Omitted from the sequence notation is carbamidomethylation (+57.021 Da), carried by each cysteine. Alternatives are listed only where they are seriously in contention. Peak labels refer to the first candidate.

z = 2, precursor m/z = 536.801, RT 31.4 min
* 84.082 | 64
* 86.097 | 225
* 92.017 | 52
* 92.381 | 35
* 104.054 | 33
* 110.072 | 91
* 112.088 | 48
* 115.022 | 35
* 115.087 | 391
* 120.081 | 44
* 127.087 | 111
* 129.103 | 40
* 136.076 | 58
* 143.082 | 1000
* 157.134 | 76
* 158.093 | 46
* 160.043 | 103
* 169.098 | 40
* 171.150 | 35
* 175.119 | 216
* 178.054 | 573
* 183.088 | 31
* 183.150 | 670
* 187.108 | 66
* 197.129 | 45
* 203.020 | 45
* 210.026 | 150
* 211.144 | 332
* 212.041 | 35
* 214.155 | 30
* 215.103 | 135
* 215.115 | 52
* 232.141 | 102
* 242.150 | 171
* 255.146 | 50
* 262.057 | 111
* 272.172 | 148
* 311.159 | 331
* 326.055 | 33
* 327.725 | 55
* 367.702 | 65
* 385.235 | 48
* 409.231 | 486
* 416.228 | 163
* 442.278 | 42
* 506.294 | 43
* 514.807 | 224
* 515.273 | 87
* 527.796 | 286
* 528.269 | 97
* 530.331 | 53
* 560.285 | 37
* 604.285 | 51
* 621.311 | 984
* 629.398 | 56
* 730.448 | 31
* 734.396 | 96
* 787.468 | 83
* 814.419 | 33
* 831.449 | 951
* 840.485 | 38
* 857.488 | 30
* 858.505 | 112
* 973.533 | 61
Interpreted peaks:
y1 +R	175.119
y2 +P	272.172
y3 +H	409.231
y5 +PD	621.311
y5++	311.159
y6 +L	734.396
y6++	367.702
y7 +P	831.449
y7++	416.228
b1 +(+43.01)-V	143.082
b2 +V	242.150
y1-NH3	158.093
y2-NH3	255.146
y5-NH3	604.285
y7-NH3	814.419
a1	115.087
a2	214.155
precursor-H2O++	527.796
int. PL-CO	183.150
int. VP	197.129
int. PL	211.144
int. PLPDH	560.285
imm(L/I)	86.097
imm(H)	110.072
imm(R-NH3)	112.088
Peptide: (+43.01)-VVPLPDHPR
Est. probability: 90%
Modifications: carbamylation on the N-terminus
Molecular formula: C48H77N15O13
Bond coverage: 7 of 8
Taxon: Candidatus Nitrospira
Measured neutral mass: 1071.587 Da
Stretches of unproven order: P5-D6

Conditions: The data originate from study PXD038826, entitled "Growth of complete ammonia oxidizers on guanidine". Sample origin: Candidatus Nitrospira inopinata. The proteins underwent trypsin digestion. Acquired on Q Exactive HF with HCD.